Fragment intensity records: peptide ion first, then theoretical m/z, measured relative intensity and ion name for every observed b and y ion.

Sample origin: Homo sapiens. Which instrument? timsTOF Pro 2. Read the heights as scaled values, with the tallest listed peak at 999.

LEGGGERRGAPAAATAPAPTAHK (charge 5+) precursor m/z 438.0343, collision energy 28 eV
553.309:999 [y5]
456.257:903 [y4]
492.254:891 [b10^2]
721.399:840 [y7]
697.860:808 [b15^2]
553.801:796 [y12^2]
611.818:757 [b13^2]
576.299:751 [b12^2]
624.346:471 [y6]
355.209:458 [y3]
647.337:445 [b14^2]
792.436:223 [y8]
361.203:64 [y7^2]

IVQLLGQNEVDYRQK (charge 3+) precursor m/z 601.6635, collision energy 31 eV
795.915:999 [y13^2]
341.218:531 [b3]
675.344:473 [y11^2]
618.802:464 [y10^2]
808.431:424 [y6]
731.886:355 [y12^2]
845.450:327 [y14^2]
590.291:300 [y9^2]
594.336:272 [y4]
709.363:213 [y5]
454.302:186 [b4]
567.386:186 [b5]
1051.517:164 [y8]
404.719:159 [y6^2]
937.474:154 [y7]
213.160:152 [b2]
469.241:146 [y7^2]
275.171:143 [y2]
526.262:139 [y8^2]
1236.597:131 [y10]
431.272:123 [y3]
828.939:111 [b14^2]
995.552:82 [b9]
1094.620:57 [b10]
1179.575:57 [y9]
1462.765:57 [y12]
752.466:45 [b7]
866.509:45 [b8]
1349.681:36 [y11]

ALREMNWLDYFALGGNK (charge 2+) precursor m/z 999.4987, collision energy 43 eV
375.199:999 [y4]
1292.609:909 [b10]
1439.678:809 [b11]
715.356:779 [b6]
869.452:759 [y8]
901.435:719 [b7]
1129.546:440 [b9]
984.479:410 [y9]

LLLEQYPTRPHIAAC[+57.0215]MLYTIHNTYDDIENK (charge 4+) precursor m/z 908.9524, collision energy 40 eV
731.414:999 [b12^2]
896.400:942 [y7]
1004.529:700 [b17^2]
597.361:585 [b5]
503.282:547 [y4]
760.424:547 [b6]
624.778:541 [y10^2]
618.309:528 [y5]
469.302:509 [b4]
958.524:503 [b8]
1462.681:503 [y12]
1136.584:433 [b19^2]
1086.490:331 [y18^2]
1248.549:210 [y10]
1261.656:127 [b21^2]
1114.625:57 [b9]

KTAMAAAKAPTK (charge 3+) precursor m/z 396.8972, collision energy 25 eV
503.265:999 [b5]
544.345:912 [y5]
422.739:897 [b9^2]
530.795:860 [y11^2]
615.382:809 [y6]
444.752:787 [y9^2]
888.497:671 [y9]
379.232:467 [y8^2]
301.187:423 [b3]
248.160:408 [y2]

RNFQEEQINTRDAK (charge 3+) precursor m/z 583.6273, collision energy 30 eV
766.366:999 [b12^2]
932.422:916 [b7]
945.511:734 [y8]
801.885:679 [b13^2]
402.685:622 [b6^2]
409.230:590 [y7^2]
590.326:525 [y5]
546.278:492 [b4]
675.321:488 [b5]
796.887:483 [y13^2]
804.363:483 [b6]
473.259:474 [y8^2]
704.369:446 [y6]
817.453:418 [y7]
537.781:414 [y9^2]
418.220:390 [b3]
1203.596:274 [y10]
333.177:228 [y3]
1074.554:177 [y9]

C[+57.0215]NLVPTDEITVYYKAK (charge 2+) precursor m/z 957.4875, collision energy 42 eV
487.233:999 [b4]
388.165:830 [b3]
584.286:446 [b5]
1427.742:405 [y12]
672.372:159 [y5]

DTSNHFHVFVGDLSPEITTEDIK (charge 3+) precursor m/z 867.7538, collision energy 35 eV
1045.541:999 [y9]
735.344:901 [b13^2]
592.778:803 [b10^2]
778.860:785 [b14^2]
678.802:746 [b12^2]
543.244:586 [b9^2]
706.362:586 [y6]
827.386:507 [b15^2]
832.425:500 [y15^2]
1049.497:474 [b19^2]
605.314:470 [y5]
758.891:470 [y14^2]
621.289:467 [b11^2]
1516.774:452 [y14]
566.790:413 [y10^2]
523.274:398 [y9^2]
819.446:380 [y7]
948.450:351 [b17^2]
702.284:329 [b6]
469.709:319 [b8^2]
998.974:304 [b18^2]
420.175:300 [b7^2]
881.959:300 [y16^2]
555.216:282 [b5]
1241.570:271 [b11]
1360.684:250 [y12]
1417.706:250 [y13]
1024.023:235 [y18^2]
839.343:214 [b7]
938.411:214 [b8]
891.908:203 [b16^2]
1132.573:195 [y10]
950.489:192 [y17^2]
1469.681:192 [b13]
1245.657:188 [y11]
1556.713:174 [b14]
1085.480:138 [b9]
260.197:134 [y2]
1184.548:87 [b10]
1356.597:83 [b12]
948.488:36 [y8]

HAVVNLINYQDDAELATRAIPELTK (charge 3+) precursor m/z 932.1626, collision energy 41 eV
727.357:999 [b13^2]
361.245:937 [y3]
1081.060:867 [y19^2]
1293.692:805 [y23^2]
885.965:756 [y16^2]
934.463:680 [b17^2]
308.172:666 [b3]
521.283:611 [b5]
634.367:611 [b6]
671.390:603 [y12^2]
1137.602:603 [y20^2]
1152.616:472 [b10]
747.451:437 [b7]
1104.574:270 [b20^2]
1212.731:173 [y11]
587.340:69 [y5]

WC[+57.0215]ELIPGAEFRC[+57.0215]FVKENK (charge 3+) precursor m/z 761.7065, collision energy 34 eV
791.396:999 [y13^2]
847.938:897 [y14^2]
614.319:713 [y9^2]
702.328:569 [b5]
1049.016:562 [y17^2]
589.244:524 [b4]
969.001:509 [y16^2]
390.198:482 [y3]
742.869:441 [y12^2]
1011.982:366 [b16^2]
904.480:354 [y15^2]
476.160:350 [b3]
617.362:347 [y5]
518.293:309 [y4]
261.156:290 [y2]
947.461:234 [b15^2]
347.117:230 [b2]
1069.003:230 [b17^2]
1581.784:207 [y13]

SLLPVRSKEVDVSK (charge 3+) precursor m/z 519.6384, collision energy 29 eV
622.354:999 [y11^2]
678.896:339 [y12^2]
573.828:130 [y10^2]
314.207:114 [b3]
333.213:107 [y3]
448.240:104 [y4]
676.351:103 [y6]
234.145:99 [y2]
881.557:87 [b8]
1323.763:83 [b12]
804.446:80 [y7]
735.438:77 [y13^2]
547.309:76 [y5]
524.293:66 [y9^2]
377.235:57 [b7^2]
891.478:39 [y8]